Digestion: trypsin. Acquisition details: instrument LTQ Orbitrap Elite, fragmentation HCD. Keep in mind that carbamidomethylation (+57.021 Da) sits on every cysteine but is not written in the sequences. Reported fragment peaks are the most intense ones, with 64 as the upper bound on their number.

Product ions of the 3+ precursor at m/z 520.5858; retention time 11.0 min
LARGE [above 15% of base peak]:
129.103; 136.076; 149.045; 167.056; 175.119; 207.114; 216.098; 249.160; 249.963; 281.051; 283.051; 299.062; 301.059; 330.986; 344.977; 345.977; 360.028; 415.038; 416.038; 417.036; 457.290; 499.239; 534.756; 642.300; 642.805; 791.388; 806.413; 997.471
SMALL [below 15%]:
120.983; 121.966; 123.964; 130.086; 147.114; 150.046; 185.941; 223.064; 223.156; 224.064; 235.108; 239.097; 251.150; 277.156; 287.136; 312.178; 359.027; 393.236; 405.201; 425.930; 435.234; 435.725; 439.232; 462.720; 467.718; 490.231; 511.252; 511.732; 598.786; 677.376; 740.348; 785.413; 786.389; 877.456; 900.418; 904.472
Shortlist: {"LYSGAAPDTDEKHR": 0.99}
Mods: none | Formula: C66H102N20O24 | Mass error: -1.3 ppm | Cleavages seen: 7 of 13
Peak identities: 175.119 y1; 312.178 y2; 900.418 y7; 997.471 y8; 499.239 y8++; 534.756 y9++; 598.786 y11++; 642.300 y12++; 277.156 b2; 490.231 y8-H2O++; 249.160 a2; 216.098 internal SGA; 287.136 internal SGAA; 136.076 immonium Y; 642.805 y12++ isotope